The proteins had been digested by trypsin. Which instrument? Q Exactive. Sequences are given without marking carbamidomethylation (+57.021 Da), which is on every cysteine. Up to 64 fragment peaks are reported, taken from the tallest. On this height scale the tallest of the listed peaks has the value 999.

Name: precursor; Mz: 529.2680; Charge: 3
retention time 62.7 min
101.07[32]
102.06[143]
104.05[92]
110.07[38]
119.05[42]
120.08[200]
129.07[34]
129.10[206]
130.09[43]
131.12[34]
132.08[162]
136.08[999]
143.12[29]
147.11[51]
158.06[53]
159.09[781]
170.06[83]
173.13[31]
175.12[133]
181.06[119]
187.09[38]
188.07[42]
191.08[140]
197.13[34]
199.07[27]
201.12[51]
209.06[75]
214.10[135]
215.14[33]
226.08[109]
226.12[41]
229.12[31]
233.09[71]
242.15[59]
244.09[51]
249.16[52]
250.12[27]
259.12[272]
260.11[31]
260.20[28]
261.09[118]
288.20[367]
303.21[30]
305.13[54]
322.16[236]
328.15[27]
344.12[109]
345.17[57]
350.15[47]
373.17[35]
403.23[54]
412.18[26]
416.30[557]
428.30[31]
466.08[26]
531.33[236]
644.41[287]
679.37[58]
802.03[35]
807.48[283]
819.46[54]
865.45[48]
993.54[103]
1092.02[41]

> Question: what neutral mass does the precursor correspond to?
M = (m/z − 1.00728) × 3 = 1584.782 Da.

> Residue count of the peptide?
11 amino acid residues.

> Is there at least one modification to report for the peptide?
Modifications to report: none.

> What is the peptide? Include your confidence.
ENYWWYLDLRK
Conf.: very strong

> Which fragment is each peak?
imm Y at 136.08, imm W at 159.09, y3 at 416.30, y5 at 644.41, y6 at 807.48, int YW-CO at 322.16, y4 at 531.33, y1-H2O at 129.10, a1 at 102.06, b2-H2O at 226.08, int WW-CO at 345.17, y1 at 147.11, b2 at 244.09, int LD-CO at 201.12, int YW at 350.15, y1-NH3 at 130.09, int WW at 373.17, int LD at 229.12, y2 at 303.21